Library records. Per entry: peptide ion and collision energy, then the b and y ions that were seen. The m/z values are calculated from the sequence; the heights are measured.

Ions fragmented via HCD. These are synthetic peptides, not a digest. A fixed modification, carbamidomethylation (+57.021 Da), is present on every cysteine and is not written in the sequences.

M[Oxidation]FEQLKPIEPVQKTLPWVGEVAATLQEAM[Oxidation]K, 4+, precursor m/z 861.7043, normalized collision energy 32
• mz 147.11; relInt 35; ion y1
• mz 294.15; relInt 31; ion y2
• mz 295.11; relInt 38; ion b2
• mz 365.19; relInt 35; ion y3
• mz 368.19; relInt 10; ion y6++
• mz 424.15; relInt 21; ion b3
• mz 445.73; relInt 9; ion b7++
• mz 494.23; relInt 45; ion y4
• mz 552.21; relInt 31; ion b4
• mz 566.79; relInt 21; ion b9++
• mz 615.32; relInt 16; ion b10++
• mz 622.29; relInt 61; ion y5
• mz 632.68; relInt 8; ion b16+++
• mz 664.85; relInt 10; ion b11++
• mz 665.30; relInt 60; ion b5
• mz 694.71; relInt 8; ion b17+++
• mz 728.88; relInt 7; ion b12++
• mz 735.37; relInt 63; ion y6
• mz 746.74; relInt 17; ion b19+++
• mz 789.75; relInt 8; ion b20+++
• mz 793.39; relInt 20; ion b6
• mz 836.42; relInt 85; ion y7
• mz 843.45; relInt 67; ion b14++
• mz 846.45; relInt 6; ion b22+++
• mz 890.44; relInt 13; ion b7
• mz 899.99; relInt 32; ion b15++
• mz 907.46; relInt 97; ion y8
• mz 948.52; relInt 8; ion b16++
• mz 978.49; relInt 100; ion y9
• mz 1003.53; relInt 20; ion b8
• mz 1041.56; relInt 38; ion b17++
• mz 1077.56; relInt 26; ion y10
• mz 1091.09; relInt 17; ion b18++
• mz 1119.60; relInt 22; ion b19++
• mz 1132.57; relInt 44; ion b9
• mz 1184.12; relInt 37; ion b20++
• mz 1263.62; relInt 17; ion y12
• mz 1328.69; relInt 11; ion b11

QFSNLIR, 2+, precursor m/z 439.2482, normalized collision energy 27
• mz 175.12; relInt 42; ion y1
• mz 258.17; relInt 1; ion y4++
• mz 276.13; relInt 4; ion b2
• mz 288.20; relInt 36; ion y2
• mz 301.68; relInt 3; ion y5++
• mz 363.17; relInt 1; ion b3
• mz 375.22; relInt 1; ion y6++
• mz 401.29; relInt 32; ion y3
• mz 477.21; relInt 1; ion b4
• mz 515.33; relInt 25; ion y4
• mz 602.36; relInt 100; ion y5
• mz 703.38; relInt 1; ion b6
• mz 749.43; relInt 15; ion y6

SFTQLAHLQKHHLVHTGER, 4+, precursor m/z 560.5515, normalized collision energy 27
• mz 175.12; relInt 4; ion y1
• mz 235.11; relInt 14; ion b2
• mz 300.15; relInt 4; ion y5++
• mz 336.16; relInt 3; ion b3
• mz 349.68; relInt 2; ion y6++
• mz 361.18; relInt 2; ion y3
• mz 462.23; relInt 5; ion y4
• mz 474.75; relInt 7; ion y8++
• mz 485.60; relInt 3; ion y12+++
• mz 531.29; relInt 7; ion y13+++
• mz 543.28; relInt 6; ion y9++
• mz 554.97; relInt 27; ion y14+++
• mz 592.66; relInt 12; ion y15+++
• mz 593.33; relInt 8; ion b15+++
• mz 599.29; relInt 4; ion y5
• mz 635.35; relInt 13; ion y16+++
• mz 669.03; relInt 100; ion y17+++
• mz 671.36; relInt 4; ion y11++
• mz 698.36; relInt 6; ion y6
• mz 718.06; relInt 4; ion y18+++
• mz 796.43; relInt 5; ion y13++
• mz 811.44; relInt 4; ion y7
• mz 831.95; relInt 3; ion y14++
• mz 888.49; relInt 3; ion y15++
• mz 889.48; relInt 3; ion b15++

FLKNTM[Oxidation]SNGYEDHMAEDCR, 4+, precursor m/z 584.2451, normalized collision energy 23
• mz 261.16; relInt 20; ion b2
• mz 302.68; relInt 2; ion b5++
• mz 335.15; relInt 26; ion y2
• mz 376.19; relInt 10; ion b6++
• mz 419.71; relInt 4; ion b7++
• mz 450.18; relInt 1; ion y3
• mz 459.68; relInt 3; ion y7++
• mz 476.73; relInt 8; ion b8++
• mz 499.52; relInt 4; ion y12+++
• mz 517.19; relInt 5; ion y8++
• mz 518.56; relInt 3; ion b13+++
• mz 528.53; relInt 5; ion y13+++
• mz 577.54; relInt 1; ion y14+++
• mz 579.22; relInt 5; ion y4
• mz 581.72; relInt 10; ion y9++
• mz 604.35; relInt 18; ion b5
• mz 611.23; relInt 3; ion y15+++
• mz 650.26; relInt 11; ion y5
• mz 663.25; relInt 9; ion y10++
• mz 667.28; relInt 2; ion b17+++
• mz 691.76; relInt 45; ion y11++
• mz 691.94; relInt 100; ion y17+++
• mz 729.63; relInt 31; ion y18+++
• mz 748.78; relInt 18; ion y12++
• mz 751.38; relInt 5; ion b6
• mz 781.30; relInt 5; ion y6
• mz 792.30; relInt 40; ion y13++
• mz 973.36; relInt 1; ion y16++

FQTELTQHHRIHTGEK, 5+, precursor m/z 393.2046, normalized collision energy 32
• mz 147.11; relInt 100; ion y1
• mz 276.13; relInt 72; ion b2
• mz 333.18; relInt 47; ion y3
• mz 372.20; relInt 32; ion y9+++
• mz 377.18; relInt 36; ion b3
• mz 420.74; relInt 30; ion y7++
• mz 434.22; relInt 54; ion y4
• mz 448.57; relInt 61; ion y11+++
• mz 489.27; relInt 86; ion y8++
• mz 557.80; relInt 69; ion y9++
• mz 621.83; relInt 10; ion y10++
• mz 672.35; relInt 51; ion y11++
• mz 684.37; relInt 18; ion y6
• mz 977.53; relInt 11; ion y8

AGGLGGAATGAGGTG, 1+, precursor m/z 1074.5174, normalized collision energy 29
• mz 177.09; relInt 2; ion y2
• mz 186.09; relInt 5; ion b3
• mz 234.11; relInt 3; ion y3
• mz 291.13; relInt 6; ion y4
• mz 299.17; relInt 9; ion b4
• mz 356.19; relInt 13; ion b5
• mz 362.17; relInt 11; ion y5
• mz 413.21; relInt 27; ion b6
• mz 419.19; relInt 25; ion y6
• mz 484.25; relInt 63; ion b7
• mz 520.24; relInt 100; ion y7
• mz 555.29; relInt 55; ion b8
• mz 591.27; relInt 58; ion y8
• mz 656.34; relInt 57; ion b9
• mz 662.31; relInt 13; ion y9
• mz 713.36; relInt 36; ion b10
• mz 719.33; relInt 15; ion y10
• mz 776.35; relInt 25; ion y11
• mz 784.39; relInt 57; ion b11
• mz 841.42; relInt 19; ion b12
• mz 889.44; relInt 5; ion y12
• mz 898.44; relInt 16; ion b13
• mz 946.46; relInt 12; ion y13
• mz 999.49; relInt 16; ion b14
• mz 1003.48; relInt 3; ion y14

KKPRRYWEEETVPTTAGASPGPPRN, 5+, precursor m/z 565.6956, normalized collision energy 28
• mz 129.10; relInt 25; ion b2++
• mz 133.06; relInt 27; ion y1
• mz 193.61; relInt 3; ion y3++
• mz 242.14; relInt 15; ion y4++
• mz 319.17; relInt 68; ion y6++
• mz 362.69; relInt 7; ion y7++
• mz 386.21; relInt 35; ion y3
• mz 483.27; relInt 30; ion y4
• mz 501.93; relInt 10; ion b11+++
• mz 534.95; relInt 12; ion b12+++
• mz 540.29; relInt 31; ion y5
• mz 611.81; relInt 13; ion y13++
• mz 637.34; relInt 63; ion y6
• mz 637.34; relInt 63; ion b9++
• mz 658.35; relInt 7; ion b16+++
• mz 677.35; relInt 26; ion b17+++
• mz 701.86; relInt 8; ion b10++
• mz 724.37; relInt 16; ion y7
• mz 781.40; relInt 7; ion b21+++
• mz 795.41; relInt 5; ion y8
• mz 801.92; relInt 100; ion b12++
• mz 852.43; relInt 8; ion y9
• mz 900.97; relInt 6; ion b14++
• mz 951.50; relInt 5; ion b15++
• mz 1015.53; relInt 7; ion b17++

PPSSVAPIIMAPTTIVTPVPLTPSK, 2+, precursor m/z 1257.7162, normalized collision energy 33
• mz 234.14; relInt 14; ion y2
• mz 282.14; relInt 15; ion b3
• mz 331.20; relInt 62; ion y3
• mz 369.18; relInt 21; ion b4
• mz 432.25; relInt 17; ion y4
• mz 468.25; relInt 13; ion b5
• mz 539.28; relInt 82; ion b6
• mz 642.38; relInt 100; ion y6
• mz 749.42; relInt 26; ion b8
• mz 838.50; relInt 38; ion y8
• mz 862.50; relInt 36; ion b9
• mz 939.55; relInt 17; ion y9
• mz 993.54; relInt 23; ion b10
• mz 1064.58; relInt 46; ion b11
• mz 1450.85; relInt 29; ion y14

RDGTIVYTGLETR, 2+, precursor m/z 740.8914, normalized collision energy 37
• mz 175.12; relInt 59; ion y1
• mz 272.14; relInt 21; ion b2
• mz 276.17; relInt 100; ion y2
• mz 405.21; relInt 4; ion y3
• mz 543.29; relInt 10; ion b5
• mz 575.31; relInt 9; ion y5
• mz 642.36; relInt 28; ion b6
• mz 676.36; relInt 12; ion y6
• mz 805.42; relInt 13; ion b7
• mz 839.43; relInt 24; ion y7
• mz 938.49; relInt 20; ion y8
• mz 963.49; relInt 23; ion b9
• mz 1051.58; relInt 5; ion y9
• mz 1076.57; relInt 12; ion b10
• mz 1205.62; relInt 34; ion b11
• mz 1209.65; relInt 25; ion y11
• mz 1306.66; relInt 10; ion b12
• mz 1324.67; relInt 18; ion y12

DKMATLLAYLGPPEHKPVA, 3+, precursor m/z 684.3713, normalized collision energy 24
• mz 189.12; relInt 12; ion y2
• mz 244.13; relInt 43; ion b2
• mz 286.18; relInt 29; ion y3
• mz 375.17; relInt 29; ion b3
• mz 387.21; relInt 12; ion b7++
• mz 389.22; relInt 8; ion y7++
• mz 422.73; relInt 15; ion b8++
• mz 437.74; relInt 100; ion y8++
• mz 446.21; relInt 16; ion b4
• mz 466.25; relInt 69; ion y9++
• mz 504.27; relInt 19; ion b9++
• mz 522.80; relInt 27; ion y10++
• mz 560.81; relInt 11; ion b10++
• mz 589.32; relInt 21; ion b11++
• mz 604.33; relInt 10; ion y11++
• mz 639.85; relInt 46; ion y12++
• mz 660.34; relInt 13; ion b6
• mz 680.37; relInt 18; ion y6
• mz 696.39; relInt 35; ion y13++
• mz 752.93; relInt 21; ion y14++
• mz 773.42; relInt 16; ion b7
• mz 777.43; relInt 18; ion y7
• mz 803.45; relInt 39; ion y15++
• mz 838.97; relInt 74; ion y16++
• mz 844.46; relInt 40; ion b8
• mz 874.48; relInt 78; ion y8
• mz 883.47; relInt 19; ion b16++
• mz 904.49; relInt 77; ion y17++
• mz 931.50; relInt 80; ion y9
• mz 981.53; relInt 20; ion b18++
• mz 1007.52; relInt 32; ion b9
• mz 1044.58; relInt 12; ion y10
• mz 1177.63; relInt 21; ion b11

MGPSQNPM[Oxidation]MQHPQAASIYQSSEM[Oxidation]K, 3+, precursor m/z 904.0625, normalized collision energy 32
• mz 147.11; relInt 18; ion y1
• mz 189.07; relInt 10; ion b2
• mz 286.12; relInt 24; ion b3
• mz 294.15; relInt 35; ion y2
• mz 373.15; relInt 10; ion b4
• mz 501.21; relInt 21; ion b5
• mz 510.22; relInt 11; ion y4
• mz 597.25; relInt 39; ion y5
• mz 615.26; relInt 18; ion b6
• mz 725.31; relInt 20; ion y6
• mz 728.34; relInt 24; ion y13++
• mz 888.38; relInt 35; ion y7
• mz 926.42; relInt 26; ion y16++
• mz 999.94; relInt 11; ion y17++
• mz 1048.47; relInt 100; ion y18++
• mz 1088.49; relInt 20; ion y9
• mz 1105.49; relInt 31; ion y19++
• mz 1159.53; relInt 14; ion y10
• mz 1230.57; relInt 27; ion y11
• mz 1455.68; relInt 46; ion y13
• mz 1592.74; relInt 10; ion y14

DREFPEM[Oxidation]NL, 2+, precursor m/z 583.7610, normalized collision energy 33
• mz 132.10; relInt 6; ion y1
• mz 246.14; relInt 12; ion y2
• mz 272.14; relInt 7; ion b2
• mz 323.15; relInt 6; ion b5++
• mz 387.67; relInt 4; ion b6++
• mz 393.18; relInt 7; ion y3
• mz 401.18; relInt 18; ion b3
• mz 461.19; relInt 6; ion b7++
• mz 548.25; relInt 100; ion b4
• mz 619.28; relInt 12; ion y5
• mz 645.30; relInt 7; ion b5
• mz 774.34; relInt 86; ion b6
• mz 921.38; relInt 31; ion b7
• mz 1035.42; relInt 12; ion b8

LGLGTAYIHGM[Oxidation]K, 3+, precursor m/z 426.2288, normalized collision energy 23
• mz 147.11; relInt 2; ion y1
• mz 171.11; relInt 28; ion b2
• mz 244.62; relInt 2; ion y4++
• mz 284.20; relInt 4; ion b3
• mz 294.15; relInt 2; ion y2
• mz 301.16; relInt 1; ion y5++
• mz 341.22; relInt 1; ion b4
• mz 351.17; relInt 11; ion y3
• mz 382.69; relInt 4; ion y6++
• mz 418.21; relInt 10; ion y7++
• mz 442.27; relInt 1; ion b5
• mz 468.73; relInt 19; ion y8++
• mz 488.23; relInt 31; ion y4
• mz 497.24; relInt 92; ion y9++
• mz 553.79; relInt 47; ion y10++
• mz 565.79; relInt 1; ion b11++
• mz 582.30; relInt 100; ion y11++
• mz 601.31; relInt 11; ion y5
• mz 676.37; relInt 1; ion b7
• mz 764.38; relInt 14; ion y6
• mz 835.41; relInt 12; ion y7
• mz 936.46; relInt 3; ion y8
• mz 993.48; relInt 10; ion y9